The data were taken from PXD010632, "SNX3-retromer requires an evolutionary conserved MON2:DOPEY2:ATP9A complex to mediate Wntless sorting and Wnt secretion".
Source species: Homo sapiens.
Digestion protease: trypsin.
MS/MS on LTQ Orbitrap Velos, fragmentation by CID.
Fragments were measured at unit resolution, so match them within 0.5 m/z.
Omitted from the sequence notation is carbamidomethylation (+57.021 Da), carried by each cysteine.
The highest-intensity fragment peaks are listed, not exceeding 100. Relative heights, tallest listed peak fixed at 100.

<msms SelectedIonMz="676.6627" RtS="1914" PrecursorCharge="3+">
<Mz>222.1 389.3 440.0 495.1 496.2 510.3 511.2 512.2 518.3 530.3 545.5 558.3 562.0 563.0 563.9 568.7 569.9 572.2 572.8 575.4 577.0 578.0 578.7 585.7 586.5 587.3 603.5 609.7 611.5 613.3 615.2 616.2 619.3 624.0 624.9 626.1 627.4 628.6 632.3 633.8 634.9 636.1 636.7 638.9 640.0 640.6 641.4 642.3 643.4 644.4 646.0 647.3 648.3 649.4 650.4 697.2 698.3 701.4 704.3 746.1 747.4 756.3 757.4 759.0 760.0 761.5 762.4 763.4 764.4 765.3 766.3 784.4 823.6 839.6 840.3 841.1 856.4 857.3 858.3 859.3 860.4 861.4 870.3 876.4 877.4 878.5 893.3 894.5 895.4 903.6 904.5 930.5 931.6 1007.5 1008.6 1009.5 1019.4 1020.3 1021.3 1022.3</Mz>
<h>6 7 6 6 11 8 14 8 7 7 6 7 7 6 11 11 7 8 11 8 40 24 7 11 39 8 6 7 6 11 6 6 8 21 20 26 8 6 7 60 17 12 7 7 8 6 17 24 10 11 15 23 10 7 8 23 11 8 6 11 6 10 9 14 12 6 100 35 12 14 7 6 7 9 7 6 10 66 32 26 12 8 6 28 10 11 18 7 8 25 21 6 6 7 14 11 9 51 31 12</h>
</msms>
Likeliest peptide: LLR[+6.0201]EEDNK[+4.0251]YCADCEAK[+4.0251] (99%)
Modifications: a heavy SILAC label on R3, a SILAC label on K8 and a SILAC label on K16
Explained intensity: 46%
Bond coverage: 12 of 15
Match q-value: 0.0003
Protein's organism: Homo sapiens
Measured neutral mass: 2026.966 Da
Peaks accounted for:
222.1 y2
389.3 b3
511.2 y4
518.3 b4
577.0 y9²⁺
586.5 b9²⁺
626.1 y5
633.8 y10²⁺
647.3 b5
648.3 b5 iso1
697.2 y6
698.3 y6 iso1
762.4 b6
763.4 b6 iso1
839.6 b13²⁺
840.3 y7-NH3
857.3 y7
858.3 y7 iso1
876.4 b7
877.4 b7 iso1
1008.6 b8
1009.5 b8 iso1
1020.3 y8
1021.3 y8 iso1